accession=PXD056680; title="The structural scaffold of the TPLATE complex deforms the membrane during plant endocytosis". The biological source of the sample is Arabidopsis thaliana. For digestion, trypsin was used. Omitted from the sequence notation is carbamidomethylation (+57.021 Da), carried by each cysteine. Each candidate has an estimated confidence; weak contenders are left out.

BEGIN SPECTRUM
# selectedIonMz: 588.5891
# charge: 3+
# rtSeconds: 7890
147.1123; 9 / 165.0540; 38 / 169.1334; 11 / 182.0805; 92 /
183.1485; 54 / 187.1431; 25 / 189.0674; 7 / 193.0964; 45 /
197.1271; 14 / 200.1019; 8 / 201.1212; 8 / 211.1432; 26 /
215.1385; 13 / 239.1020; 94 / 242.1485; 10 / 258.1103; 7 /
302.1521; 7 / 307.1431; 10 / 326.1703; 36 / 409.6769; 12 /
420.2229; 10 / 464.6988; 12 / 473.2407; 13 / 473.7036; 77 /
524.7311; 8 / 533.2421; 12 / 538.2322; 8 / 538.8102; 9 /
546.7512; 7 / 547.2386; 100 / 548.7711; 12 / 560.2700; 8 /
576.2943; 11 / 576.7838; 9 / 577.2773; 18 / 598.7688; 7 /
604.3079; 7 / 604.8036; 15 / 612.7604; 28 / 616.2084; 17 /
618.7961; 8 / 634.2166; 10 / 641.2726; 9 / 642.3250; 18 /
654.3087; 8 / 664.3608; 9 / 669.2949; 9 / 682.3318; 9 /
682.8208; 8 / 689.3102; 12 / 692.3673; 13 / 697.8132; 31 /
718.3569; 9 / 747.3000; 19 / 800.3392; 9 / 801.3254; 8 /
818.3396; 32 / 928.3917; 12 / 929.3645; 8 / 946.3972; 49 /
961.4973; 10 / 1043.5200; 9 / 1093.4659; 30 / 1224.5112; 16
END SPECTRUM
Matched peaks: y1 182.0805, y2 239.1020, b5 634.2166, b6 747.3000, b7 818.3396, b7++ 409.6769, b8 946.3972, b8++ 473.7036, b9 1093.4659, b9++ 547.2386, b10 1224.5112, b10++ 612.7604, b11++ 669.2949, b12++ 697.8132, b5-H2O 616.2084, b7-H2O 800.3392, b8-H2O 928.3917, b8-NH3 929.3645, b8-H2O++ 464.6988, b9-H2O++ 538.2322, b12-NH3++ 689.3102, int GM 189.0674, int AQ 200.1019, int MLG 302.1521
Top candidate: EHHDDLAQFMLGMGY (prob. 99%)
Precursor mass error: +0.6 ppm
Cleavages seen: 10 of 14
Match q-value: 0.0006
Peptide ends: one end was not made by the enzyme